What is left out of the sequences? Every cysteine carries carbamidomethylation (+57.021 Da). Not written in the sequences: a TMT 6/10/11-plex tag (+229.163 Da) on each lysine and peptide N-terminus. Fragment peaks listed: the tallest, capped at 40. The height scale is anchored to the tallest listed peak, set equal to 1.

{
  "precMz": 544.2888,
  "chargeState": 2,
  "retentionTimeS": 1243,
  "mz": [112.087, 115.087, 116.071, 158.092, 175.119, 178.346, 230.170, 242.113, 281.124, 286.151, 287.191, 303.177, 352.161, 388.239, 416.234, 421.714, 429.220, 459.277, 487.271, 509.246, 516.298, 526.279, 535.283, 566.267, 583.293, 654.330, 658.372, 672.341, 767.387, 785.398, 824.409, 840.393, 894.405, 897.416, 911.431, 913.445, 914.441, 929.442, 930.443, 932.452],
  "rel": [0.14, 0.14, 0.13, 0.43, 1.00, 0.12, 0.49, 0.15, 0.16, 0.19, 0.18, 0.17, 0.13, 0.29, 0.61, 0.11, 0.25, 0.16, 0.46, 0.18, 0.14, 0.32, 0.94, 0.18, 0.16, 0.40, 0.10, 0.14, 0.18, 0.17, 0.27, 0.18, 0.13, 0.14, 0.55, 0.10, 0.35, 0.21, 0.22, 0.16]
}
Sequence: GEAGP(ox)QGAR
Confidence: 0.50
Neutral mass: 1086.563 Da
Ion assignments: 112.087 is imm(R-NH3), 158.092 is y1-NH3, 175.119 is y1, 230.170 is tag ion, 242.113 is internal P(ox)Q, 286.151 is y3-NH3, 287.191 is b1, 303.177 is y3, 388.239 is a2, 416.234 is b2, 459.277 is a3, 487.271 is b3, 526.279 is b4-H2O, 535.283 is parent-H2O++, 672.341 is y7, 767.387 is b6-H2O, 785.398 is b6, 824.409 is b7-H2O

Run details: Species listed for the study: Homo sapiens and Mus musculus. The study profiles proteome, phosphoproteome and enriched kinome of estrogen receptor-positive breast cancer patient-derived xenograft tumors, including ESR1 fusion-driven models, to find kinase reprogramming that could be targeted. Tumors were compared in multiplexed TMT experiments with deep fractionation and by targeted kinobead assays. Experimental condition: material: patient-derived xenograft tumor; clinical group: ER-positive breast cancer; fraction: 05. The protease used was trypsin. Spectra were recorded on LTQ Orbitrap using HCD fragmentation.